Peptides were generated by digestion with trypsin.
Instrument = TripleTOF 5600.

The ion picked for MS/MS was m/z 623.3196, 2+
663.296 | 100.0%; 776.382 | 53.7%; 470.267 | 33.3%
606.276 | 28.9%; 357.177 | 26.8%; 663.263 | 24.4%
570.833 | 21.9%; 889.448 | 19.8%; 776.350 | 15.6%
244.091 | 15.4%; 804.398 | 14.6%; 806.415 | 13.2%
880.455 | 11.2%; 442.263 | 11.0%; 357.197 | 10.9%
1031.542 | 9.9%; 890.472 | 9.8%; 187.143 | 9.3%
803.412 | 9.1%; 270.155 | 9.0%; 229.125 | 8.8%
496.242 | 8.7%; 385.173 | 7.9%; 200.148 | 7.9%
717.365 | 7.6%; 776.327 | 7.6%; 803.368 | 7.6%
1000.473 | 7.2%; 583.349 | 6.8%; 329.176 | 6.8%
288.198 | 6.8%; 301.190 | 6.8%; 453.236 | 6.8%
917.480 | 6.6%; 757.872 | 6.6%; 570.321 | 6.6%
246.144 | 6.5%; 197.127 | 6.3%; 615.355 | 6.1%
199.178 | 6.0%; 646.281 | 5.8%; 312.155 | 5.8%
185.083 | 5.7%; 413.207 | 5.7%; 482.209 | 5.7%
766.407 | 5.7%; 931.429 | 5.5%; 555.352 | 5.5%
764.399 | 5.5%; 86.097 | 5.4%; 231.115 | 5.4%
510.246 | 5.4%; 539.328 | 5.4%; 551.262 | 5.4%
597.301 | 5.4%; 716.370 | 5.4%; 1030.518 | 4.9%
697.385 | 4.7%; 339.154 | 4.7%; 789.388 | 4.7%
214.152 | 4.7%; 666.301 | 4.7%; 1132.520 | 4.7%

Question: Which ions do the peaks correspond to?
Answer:
m/z 86.097: Imm-L/I
m/z 329.176: a3
m/z 357.177: b3
m/z 453.236: b4-NH3
m/z 470.267: b4
m/z 555.352: a5
m/z 583.349: b5
m/z 606.276: y5
m/z 663.296: y6
m/z 776.382: y7
m/z 889.448: y8
m/z 1000.473: y9-NH3
m/z 1132.520: y10

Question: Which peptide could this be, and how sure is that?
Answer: LDQLLGPSC[Carbamidomethyl]SR
Assignment confidence: highly likely